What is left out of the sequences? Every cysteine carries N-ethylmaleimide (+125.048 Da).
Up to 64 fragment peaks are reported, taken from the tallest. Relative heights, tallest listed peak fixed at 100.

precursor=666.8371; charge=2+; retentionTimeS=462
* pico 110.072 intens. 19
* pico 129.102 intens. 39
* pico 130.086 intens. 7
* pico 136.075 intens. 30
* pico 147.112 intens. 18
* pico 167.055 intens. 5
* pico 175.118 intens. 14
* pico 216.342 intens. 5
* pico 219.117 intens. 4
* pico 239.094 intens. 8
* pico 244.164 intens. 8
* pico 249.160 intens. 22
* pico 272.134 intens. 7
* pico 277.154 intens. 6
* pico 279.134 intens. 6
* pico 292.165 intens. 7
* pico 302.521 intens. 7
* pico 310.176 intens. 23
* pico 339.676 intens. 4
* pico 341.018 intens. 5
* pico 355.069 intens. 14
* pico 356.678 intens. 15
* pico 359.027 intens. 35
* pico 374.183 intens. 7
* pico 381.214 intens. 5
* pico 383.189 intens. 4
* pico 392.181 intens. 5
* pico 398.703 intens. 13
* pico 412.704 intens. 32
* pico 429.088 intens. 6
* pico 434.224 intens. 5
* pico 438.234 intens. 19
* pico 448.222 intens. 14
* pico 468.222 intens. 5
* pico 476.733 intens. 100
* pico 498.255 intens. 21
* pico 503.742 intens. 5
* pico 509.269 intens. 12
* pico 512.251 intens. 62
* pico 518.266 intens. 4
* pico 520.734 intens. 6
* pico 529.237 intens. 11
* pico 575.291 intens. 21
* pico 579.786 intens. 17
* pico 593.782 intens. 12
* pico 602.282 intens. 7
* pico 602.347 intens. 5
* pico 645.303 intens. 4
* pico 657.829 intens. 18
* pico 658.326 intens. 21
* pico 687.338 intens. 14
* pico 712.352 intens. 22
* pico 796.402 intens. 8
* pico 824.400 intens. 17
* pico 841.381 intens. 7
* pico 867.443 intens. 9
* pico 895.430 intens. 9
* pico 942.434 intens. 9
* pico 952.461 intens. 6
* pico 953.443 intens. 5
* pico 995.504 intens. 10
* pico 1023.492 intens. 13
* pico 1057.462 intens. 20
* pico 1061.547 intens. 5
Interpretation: RDLTGSGHAGAYK
Est. probability: 99%
Other candidates: -
PTMs: none
Formula: C56H89N19O19
Intensity explained: 60%
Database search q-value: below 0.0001
Observed mass: 1331.660 Da
Ions assigned: imm. H (110.072), y1-H2O (129.102), y1-NH3 (130.086), imm. Y (136.075), y1 (147.112), b2 (272.134), y2-H2O (292.165), y2 (310.176), y3 (381.214), b8^2 (412.704), y4 (438.234), b9^2 (448.222), b10-NH3^2 (468.222), b10^2 (476.733), b11-NH3^2 (503.742), y5 (509.269), b11^2 (512.251), b12^2 (593.782), prec-H2O^2 (657.829), prec-NH3^2 (658.326), b7 (687.338), a8 (796.402), b8 (824.400), a9 (867.443), b9 (895.430), b10 (952.461), a11 (995.504), b11 (1023.492)

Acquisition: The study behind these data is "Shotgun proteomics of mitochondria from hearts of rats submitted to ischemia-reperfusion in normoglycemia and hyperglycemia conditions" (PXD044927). Organism: Rattus norvegicus. Conditions of this sample: material: cardiac mitochondria; treatment: ex vivo ischemia-reperfusion; medium: hyperglycemic Krebs-Henseleit buffer. The proteins underwent trypsin digestion. These spectra were measured on Q Exactive HF.